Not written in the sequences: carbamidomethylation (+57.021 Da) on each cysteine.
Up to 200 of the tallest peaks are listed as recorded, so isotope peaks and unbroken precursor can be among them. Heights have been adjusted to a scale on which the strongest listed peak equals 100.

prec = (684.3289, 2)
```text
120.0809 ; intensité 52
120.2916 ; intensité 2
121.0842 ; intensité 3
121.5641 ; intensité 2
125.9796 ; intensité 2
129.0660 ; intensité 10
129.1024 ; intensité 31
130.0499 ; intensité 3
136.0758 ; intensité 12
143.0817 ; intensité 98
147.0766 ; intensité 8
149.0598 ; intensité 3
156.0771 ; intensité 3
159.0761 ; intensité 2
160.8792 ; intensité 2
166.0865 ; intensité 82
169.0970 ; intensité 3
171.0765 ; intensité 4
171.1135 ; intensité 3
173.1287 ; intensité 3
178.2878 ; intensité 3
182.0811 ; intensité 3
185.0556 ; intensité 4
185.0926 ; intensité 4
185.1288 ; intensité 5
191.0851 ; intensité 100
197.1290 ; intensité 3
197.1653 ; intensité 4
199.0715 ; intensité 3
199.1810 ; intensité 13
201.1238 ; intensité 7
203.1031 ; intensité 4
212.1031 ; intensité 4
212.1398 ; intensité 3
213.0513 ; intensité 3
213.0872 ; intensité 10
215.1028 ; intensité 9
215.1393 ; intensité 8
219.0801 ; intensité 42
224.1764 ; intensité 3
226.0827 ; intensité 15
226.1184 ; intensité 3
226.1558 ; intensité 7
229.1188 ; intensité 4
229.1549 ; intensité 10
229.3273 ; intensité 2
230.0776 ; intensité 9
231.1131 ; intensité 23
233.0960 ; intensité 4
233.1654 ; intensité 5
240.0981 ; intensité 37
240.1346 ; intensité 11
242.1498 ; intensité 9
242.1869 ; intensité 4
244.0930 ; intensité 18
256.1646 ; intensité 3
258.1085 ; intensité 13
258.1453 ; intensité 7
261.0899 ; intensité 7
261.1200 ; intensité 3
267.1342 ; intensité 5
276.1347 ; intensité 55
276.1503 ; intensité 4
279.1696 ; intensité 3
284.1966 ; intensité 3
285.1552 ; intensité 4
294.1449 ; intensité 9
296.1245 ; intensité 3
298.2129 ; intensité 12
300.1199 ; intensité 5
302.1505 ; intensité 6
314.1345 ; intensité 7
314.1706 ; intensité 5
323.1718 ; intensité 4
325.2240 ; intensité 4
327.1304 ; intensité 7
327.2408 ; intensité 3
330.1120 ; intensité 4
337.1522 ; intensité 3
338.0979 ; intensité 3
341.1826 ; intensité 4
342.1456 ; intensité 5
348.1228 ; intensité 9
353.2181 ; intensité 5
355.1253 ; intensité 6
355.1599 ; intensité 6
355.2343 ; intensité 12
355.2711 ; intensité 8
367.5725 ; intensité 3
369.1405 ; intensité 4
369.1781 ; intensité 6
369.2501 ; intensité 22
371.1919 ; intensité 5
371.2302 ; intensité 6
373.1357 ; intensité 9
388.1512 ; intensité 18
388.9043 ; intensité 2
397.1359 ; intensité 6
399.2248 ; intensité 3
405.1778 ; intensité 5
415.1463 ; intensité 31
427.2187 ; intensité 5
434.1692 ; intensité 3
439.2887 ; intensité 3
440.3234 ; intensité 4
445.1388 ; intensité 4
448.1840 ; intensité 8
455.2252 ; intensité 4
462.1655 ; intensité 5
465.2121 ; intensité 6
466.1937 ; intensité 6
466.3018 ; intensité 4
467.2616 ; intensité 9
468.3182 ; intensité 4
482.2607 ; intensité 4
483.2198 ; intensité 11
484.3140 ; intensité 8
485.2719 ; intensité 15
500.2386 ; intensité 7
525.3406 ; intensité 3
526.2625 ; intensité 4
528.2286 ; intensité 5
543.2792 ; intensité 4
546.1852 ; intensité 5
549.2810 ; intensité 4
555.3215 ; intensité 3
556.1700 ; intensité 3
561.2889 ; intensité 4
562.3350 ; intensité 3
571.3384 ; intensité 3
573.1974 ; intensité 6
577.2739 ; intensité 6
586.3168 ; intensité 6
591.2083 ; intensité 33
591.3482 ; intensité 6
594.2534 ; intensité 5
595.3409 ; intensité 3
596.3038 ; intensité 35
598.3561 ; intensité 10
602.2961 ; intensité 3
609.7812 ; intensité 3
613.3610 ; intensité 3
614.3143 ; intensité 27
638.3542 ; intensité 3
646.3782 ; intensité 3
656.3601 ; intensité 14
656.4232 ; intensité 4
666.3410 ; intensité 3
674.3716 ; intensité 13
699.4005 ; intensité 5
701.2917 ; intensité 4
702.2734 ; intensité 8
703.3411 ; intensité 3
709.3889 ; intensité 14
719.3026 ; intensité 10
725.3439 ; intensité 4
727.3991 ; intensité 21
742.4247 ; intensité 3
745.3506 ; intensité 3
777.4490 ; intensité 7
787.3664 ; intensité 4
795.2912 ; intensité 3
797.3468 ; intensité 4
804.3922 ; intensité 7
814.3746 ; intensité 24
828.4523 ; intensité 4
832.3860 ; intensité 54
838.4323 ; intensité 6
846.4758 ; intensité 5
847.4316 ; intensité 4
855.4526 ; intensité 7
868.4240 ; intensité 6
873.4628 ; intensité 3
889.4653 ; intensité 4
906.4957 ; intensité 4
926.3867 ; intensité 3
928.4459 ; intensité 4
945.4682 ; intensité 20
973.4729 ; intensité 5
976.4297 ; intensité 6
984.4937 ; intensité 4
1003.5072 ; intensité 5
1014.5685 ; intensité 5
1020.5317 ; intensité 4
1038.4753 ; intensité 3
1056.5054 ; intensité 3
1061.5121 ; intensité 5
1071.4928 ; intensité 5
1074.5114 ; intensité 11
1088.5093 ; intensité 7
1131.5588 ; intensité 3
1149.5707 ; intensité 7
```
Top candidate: SMENEKLIEQF
Certainty: confident, 99%
Mods: none | Molecular formula: C59H94N14O21S | Mass error: -0.5 ppm | Share of listed intensity explained: 38% | Bonds covered: 9 of 10 | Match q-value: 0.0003
Annotation:
120.0809,immonium F
121.0842,immonium F 13C
166.0865,y1
191.0851,a2
219.0801,b2
276.1347,y2-H2O
294.1449,y2
330.1120,b3-H2O
348.1228,b3
353.2181,internal EKL-H2O
355.1253,internal ENE-H2O
355.2711,internal KLI
371.1919,internal IEQ
371.2302,internal EKL
373.1357,internal ENE
405.1778,y3-H2O
434.1692,a4
445.1388,b4-NH3
462.1655,b4
484.3140,internal EKLI
485.2719,internal NEKL
573.1974,b5-H2O
591.2083,b5
701.2917,b6-H2O
702.2734,b6-NH3
719.3026,b6
777.4490,y6
804.3922,a7
814.3746,b7-H2O
832.3860,b7
889.4653,y7-NH3
906.4957,y7
928.4459,b8-NH3
945.4682,b8
1003.5072,y8-NH3
1020.5317,y8
1056.5054,b9-H2O
1074.5114,b9
1131.5588,y9-H2O
1149.5707,y9

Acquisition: Sample from Caenorhabditis elegans. Sample conditions: strain: syp-4::ha(ie29); gfp::cosa-1(meIs8); genotype: HA-tagged SYP-4, GFP-tagged COSA-1; material: meiotic nuclei from germline; time: young adult (48 hours after L1); medium: peptone-enriched nematode growth medium with E. coli OP50; treatment: bait: anti-HA antibody (SYP-4::HA); extract: anti-HA immunoprecipitation, in-gel digestion. Enzymatic digestion was performed using chymotrypsin.